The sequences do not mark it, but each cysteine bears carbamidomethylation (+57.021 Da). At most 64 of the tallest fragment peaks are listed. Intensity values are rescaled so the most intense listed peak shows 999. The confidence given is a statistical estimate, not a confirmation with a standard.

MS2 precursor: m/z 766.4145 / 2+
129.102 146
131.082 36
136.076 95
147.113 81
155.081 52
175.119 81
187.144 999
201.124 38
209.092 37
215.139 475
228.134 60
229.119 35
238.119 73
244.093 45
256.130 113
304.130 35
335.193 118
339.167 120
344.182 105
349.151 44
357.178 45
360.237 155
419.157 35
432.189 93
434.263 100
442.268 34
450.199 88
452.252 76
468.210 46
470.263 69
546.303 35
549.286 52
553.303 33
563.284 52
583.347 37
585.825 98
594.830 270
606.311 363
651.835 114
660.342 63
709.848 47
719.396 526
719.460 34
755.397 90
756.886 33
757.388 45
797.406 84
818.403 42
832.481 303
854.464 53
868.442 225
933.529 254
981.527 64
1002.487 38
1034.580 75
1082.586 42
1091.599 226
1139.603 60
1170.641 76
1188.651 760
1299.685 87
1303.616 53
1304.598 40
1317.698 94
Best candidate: TIEPGTTIIGDVSTK [0.99]
Calculated monoisotopic mass: 1530.8141 Da; Mass error: +0.2 ppm; Matched intensity: 70%; Backbone bonds with an ion: 12 of 14; Organism: Flavobacterium johnsoniae; Neutral mass: 1530.814 Da; Stretches of unproven order: T1-I2, S13-T14
Peaks accounted for:
  147.113 y1
  335.193 y3
  434.263 y4
  549.286 y5
  606.311 y6
  719.396 y7
  832.481 y8
  933.529 y9
  1034.580 y10
  1091.599 y11
  546.303 y11^2
  1188.651 y12
  594.830 y12^2
  1317.698 y13
  215.139 b2
  344.182 b3
  129.102 y1-H2O
  1170.641 y12-H2O
  585.825 y12-H2O^2
  1299.685 y13-H2O
  187.144 a2
  155.081 int(PG)
  238.119 int(PGT-H2O)
  256.130 int(PGT)
  357.178 int(PGTT)
  470.263 int(PGTTI)
  583.347 int(PGTTII)

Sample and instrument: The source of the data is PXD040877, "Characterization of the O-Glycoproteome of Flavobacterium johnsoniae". The sample comes from Flavobacterium johnsoniae UW101. Conditions of this sample: strain: UW101; extract: SDS-PAGE gel bands, trypsin digest. Digestion protease: trypsin. Mass spectrometer used: Orbitrap Fusion Lumos.